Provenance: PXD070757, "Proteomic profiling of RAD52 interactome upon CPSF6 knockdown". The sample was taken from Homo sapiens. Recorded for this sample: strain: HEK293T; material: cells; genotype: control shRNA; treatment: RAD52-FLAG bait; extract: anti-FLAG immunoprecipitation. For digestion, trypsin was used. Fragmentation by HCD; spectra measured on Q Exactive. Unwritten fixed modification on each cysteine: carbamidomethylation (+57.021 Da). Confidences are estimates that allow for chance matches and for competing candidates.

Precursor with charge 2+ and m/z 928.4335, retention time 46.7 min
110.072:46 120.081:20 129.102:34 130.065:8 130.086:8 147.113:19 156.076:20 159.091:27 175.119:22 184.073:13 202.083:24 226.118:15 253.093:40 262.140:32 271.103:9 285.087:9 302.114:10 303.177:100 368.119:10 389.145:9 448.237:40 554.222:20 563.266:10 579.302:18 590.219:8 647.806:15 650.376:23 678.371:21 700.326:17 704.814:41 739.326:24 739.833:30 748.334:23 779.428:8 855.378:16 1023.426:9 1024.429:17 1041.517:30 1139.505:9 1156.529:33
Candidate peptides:
- RGFAFVTFDDHDSVDK (prob. 0.99)
PTMs: none
Monoisotopic mass: 1854.8537 Da
Error: -0.7 ppm
Share of listed intensity explained: 62%
Bond coverage: 10 of 15
Fragment ions:
110.072 46 imm(H)
120.081 20 imm(F)
129.102 34 y1-H2O
130.065 8 unknown
130.086 8 y1-NH3
147.113 19 y1
156.076 20 unknown
159.091 27 unknown
175.119 22 unknown
184.073 13 unknown
202.083 24 unknown
226.118 15 unknown
253.093 40 DH internal
262.140 32 y2
271.103 9 unknown
285.087 9 unknown
302.114 10 unknown
303.177 100 unknown
368.119 10 DDH internal
389.145 9 unknown
448.237 40 y4
554.222 20 unknown
563.266 10 y5
579.302 18 b5
590.219 8 unknown
647.806 15 unknown
650.376 23 a6
678.371 21 b6
700.326 17 y6
704.814 41 b12^2
739.326 24 b13-H2O^2
739.833 30 b13-H2O^2+i
748.334 23 b13^2
779.428 8 b7
855.378 16 b15^2
1023.426 9 unknown
1024.429 17 unknown
1041.517 30 b9
1139.505 9 b10-NH3
1156.529 33 b10